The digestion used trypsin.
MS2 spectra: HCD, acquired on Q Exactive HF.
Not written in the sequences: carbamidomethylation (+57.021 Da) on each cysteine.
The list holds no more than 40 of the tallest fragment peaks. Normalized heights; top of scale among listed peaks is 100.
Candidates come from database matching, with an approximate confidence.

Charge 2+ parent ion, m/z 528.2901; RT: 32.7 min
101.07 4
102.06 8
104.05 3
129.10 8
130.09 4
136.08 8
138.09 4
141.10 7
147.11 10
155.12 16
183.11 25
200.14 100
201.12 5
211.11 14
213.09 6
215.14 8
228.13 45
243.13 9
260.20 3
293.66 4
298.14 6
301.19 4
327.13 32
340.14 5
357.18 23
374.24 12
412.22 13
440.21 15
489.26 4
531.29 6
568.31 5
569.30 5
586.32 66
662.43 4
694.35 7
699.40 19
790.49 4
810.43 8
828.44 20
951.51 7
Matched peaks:
147.11,y1 +K
260.20,y2 +I
374.24,y3 +N
489.26,y4 +D
586.32,y5 +P
293.66,y5^2+
699.40,y6 +I
828.44,y7 +E
228.13,b2 +NL
357.18,b3 +E
129.10,y1-18
130.09,y1-17
568.31,y5-18
569.30,y5-17
810.43,y7-18
211.11,b2-17
200.14,a2
213.09,int(PD)
215.14,int(LE-28)
243.13,int(LE)
327.13,int(PDN)
440.21,int(IPDN)
102.06,imm. E
Peptide candidates:
- NLEIPDNIK | very strong, 99%
PTMs: none
Error: -0.2 ppm
Share of listed intensity explained: 77%
Backbone bonds with an ion: 7 of 8
Residues the ladder does not order: N1-L2